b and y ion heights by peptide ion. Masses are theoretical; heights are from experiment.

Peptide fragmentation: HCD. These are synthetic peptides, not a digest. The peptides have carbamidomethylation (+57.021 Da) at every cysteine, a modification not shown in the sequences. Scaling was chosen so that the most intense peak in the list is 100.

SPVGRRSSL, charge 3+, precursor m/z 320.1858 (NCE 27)
132.102 = 1 "y1"
185.092 = 3 "b2"
327.196 = 1 "b6 2+"
338.198 = 18 "y6 2+"
370.712 = 4 "b7 2+"
387.733 = 100 "y7 2+"
436.259 = 79 "y8 2+"

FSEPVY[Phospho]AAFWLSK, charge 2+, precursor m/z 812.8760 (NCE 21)
147.113 = 1 "y1"
234.145 = 4 "y2"
235.108 = 3 "b2"
347.229 = 3 "y3"
364.150 = 7 "b3"
533.308 = 5 "y4"
560.271 = 2 "b5"
631.305 = 100 "y10 2+"
680.377 = 3 "y5"
695.826 = 16 "y11 2+"
739.342 = 2 "y12 2+"
751.414 = 3 "y6"
803.301 = 2 "b6"
822.451 = 4 "y7"
874.338 = 1 "b7"
1065.480 = 5 "y8"
1092.444 = 2 "b9"
1261.602 = 24 "y10"
1278.523 = 2 "b10"
1390.644 = 1 "y11"
1391.607 = 2 "b11"

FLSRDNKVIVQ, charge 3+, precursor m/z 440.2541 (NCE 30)
147.076 = 100 "y1"
246.145 = 41 "y2"
261.160 = 16 "b2"
359.229 = 3 "y3"
408.235 = 2 "y7 2+"
431.233 = 12 "b7 2+"
480.767 = 41 "b8 2+"
486.285 = 2 "y8 2+"
504.293 = 2 "b4"
529.801 = 83 "y9 2+"
537.309 = 19 "b9 2+"
586.343 = 44 "y10 2+"
586.843 = 35 "b10 2+"
619.320 = 6 "b5"
733.363 = 5 "b6"
815.462 = 3 "y7"
861.458 = 12 "b7"
960.526 = 8 "b8"

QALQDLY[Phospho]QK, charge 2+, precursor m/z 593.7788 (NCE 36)
147.113 = 34 "y1"
200.103 = 42 "b2"
275.171 = 31 "y2"
313.187 = 34 "b3"
316.146 = 2 "y4 2+"
437.689 = 2 "y6 2+"
441.246 = 1 "b4"
518.201 = 100 "y3"
631.285 = 68 "y4"
746.312 = 93 "y5"
874.371 = 4 "y6"
912.386 = 1 "b7"
987.455 = 34 "y7"
1058.492 = 10 "y8"

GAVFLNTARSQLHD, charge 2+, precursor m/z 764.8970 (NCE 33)
129.066 = 5 "b2"
134.045 = 12 "y1"
228.134 = 74 "b3"
271.104 = 100 "y2"
375.203 = 29 "b4"
384.188 = 24 "y3"
488.287 = 9 "b5"
577.799 = 16 "y10 2+"
651.333 = 28 "y11 2+"
698.378 = 18 "b13 2+"
700.868 = 18 "y12 2+"
755.379 = 22 "y6"
826.417 = 12 "y7"
927.464 = 23 "y8"
1041.507 = 79 "y9"
1145.606 = 22 "b11"
1154.591 = 51 "y10"
1258.690 = 50 "b12"
1301.660 = 27 "y11"

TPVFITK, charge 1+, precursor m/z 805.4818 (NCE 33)
147.113 = 10 "y1"
199.108 = 11 "b2"
248.160 = 27 "y2"
298.176 = 53 "b3"
361.245 = 26 "y3"
445.245 = 100 "b4"
508.313 = 40 "y4"
558.329 = 32 "b5"
607.381 = 6 "y5"
659.376 = 11 "b6"
704.434 = 11 "y6"

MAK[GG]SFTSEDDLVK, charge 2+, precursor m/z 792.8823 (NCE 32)
147.113 = 16 "y1"
203.085 = 5 "b2"
246.181 = 14 "y2"
359.265 = 7 "y3"
445.223 = 65 "b3"
474.292 = 12 "y4"
532.255 = 10 "b4"
589.319 = 9 "y5"
679.323 = 7 "b5"
691.844 = 15 "y11 2+"
718.362 = 9 "y6"
727.362 = 4 "y12 2+"
780.371 = 3 "b6"
805.394 = 28 "y7"
906.441 = 40 "y8"
1053.510 = 45 "y9"
1140.542 = 100 "y10"
1226.499 = 5 "b10"
1382.680 = 9 "y11"
1453.717 = 3 "y12"

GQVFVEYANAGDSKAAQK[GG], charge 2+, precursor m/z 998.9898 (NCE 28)
186.087 = 66 "b2"
261.156 = 65 "y1"
285.156 = 84 "b3"
389.214 = 27 "y2"
432.224 = 52 "b4"
460.251 = 22 "y3"
531.293 = 53 "b5"
659.383 = 15 "y5"
660.335 = 34 "b6"
669.326 = 3 "y12 2+"
733.849 = 3 "y13 2+"
746.416 = 49 "y6"
783.381 = 12 "y14 2+"
823.398 = 23 "b7"
856.916 = 24 "y15 2+"
861.442 = 18 "y7"
894.436 = 25 "b8"
906.450 = 15 "y16 2+"
918.464 = 82 "y8"
970.479 = 6 "y17 2+"
989.501 = 57 "y9"
1008.479 = 6 "b9"
1079.516 = 24 "b10"
1103.544 = 99 "y10"
1174.581 = 100 "y11"
1251.564 = 5 "b12"
1337.644 = 84 "y12"
1466.691 = 92 "y13"
1537.728 = 11 "b15"
1565.755 = 37 "y14"
1608.765 = 14 "b16"
1712.824 = 17 "y15"
1736.824 = 13 "b17"
1811.892 = 3 "y16"

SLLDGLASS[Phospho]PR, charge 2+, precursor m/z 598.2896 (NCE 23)
175.119 = 4 "y1"
201.123 = 73 "b2"
272.172 = 25 "y2"
314.207 = 30 "b3"
429.234 = 27 "b4"
439.170 = 19 "y3"
486.256 = 11 "b5"
498.232 = 65 "y9 2+"
526.202 = 47 "y4"
554.774 = 3 "y10 2+"
597.239 = 97 "y5"
599.340 = 28 "b6"
670.377 = 18 "b7"
710.323 = 17 "y6"
757.409 = 5 "b8"
767.345 = 53 "y7"
882.372 = 100 "y8"
995.456 = 69 "y9"

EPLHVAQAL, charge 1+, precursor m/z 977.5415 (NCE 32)
477.246 = 97 "b4"
576.314 = 100 "b5"
638.362 = 56 "y6"
647.351 = 48 "b6"
775.410 = 48 "b7"
846.447 = 48 "b8"
848.499 = 13 "y8"

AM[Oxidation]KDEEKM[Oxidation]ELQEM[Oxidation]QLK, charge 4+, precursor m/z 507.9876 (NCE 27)
147.113 = 18 "y1"
219.080 = 10 "b2"
260.197 = 9 "y2"
268.149 = 3 "y4 2+"
296.126 = 2 "b5 2+"
332.670 = 4 "y5 2+"
347.175 = 3 "b3"
360.647 = 3 "b6 2+"
375.491 = 14 "b9 3+"
388.255 = 10 "y3"
396.700 = 6 "y6 2+"
413.186 = 14 "b10 3+"
424.695 = 1 "b7 2+"
453.242 = 2 "y7 2+"
455.872 = 13 "b11 3+"
462.202 = 5 "b4"
498.212 = 4 "b8 2+"
498.887 = 4 "b12 3+"
535.291 = 38 "y4"
547.898 = 5 "b13 3+"
562.734 = 100 "b9 2+"
590.585 = 1 "b14 3+"
591.244 = 6 "b5"
604.290 = 5 "y14 3+"
619.276 = 51 "b10 2+"
628.279 = 15 "b15 3+"
653.302 = 6 "y15 3+"
655.328 = 2 "y10 2+"
664.333 = 75 "y5"
683.305 = 13 "b11 2+"
720.287 = 6 "b6"
747.826 = 5 "b12 2+"
792.392 = 28 "y6"
821.344 = 3 "b13 2+"
848.382 = 3 "b7"
885.373 = 3 "b14 2+"

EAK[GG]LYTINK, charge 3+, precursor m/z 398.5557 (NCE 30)
147.113 = 18 "y1"
201.087 = 3 "b2"
238.147 = 2 "y4 2+"
261.156 = 100 "y2"
319.679 = 3 "y5 2+"
360.190 = 7 "b5 2+"
374.240 = 31 "y3"
443.225 = 12 "b3"
475.287 = 76 "y4"
556.309 = 5 "b4"
638.351 = 32 "y5"
751.435 = 8 "y6"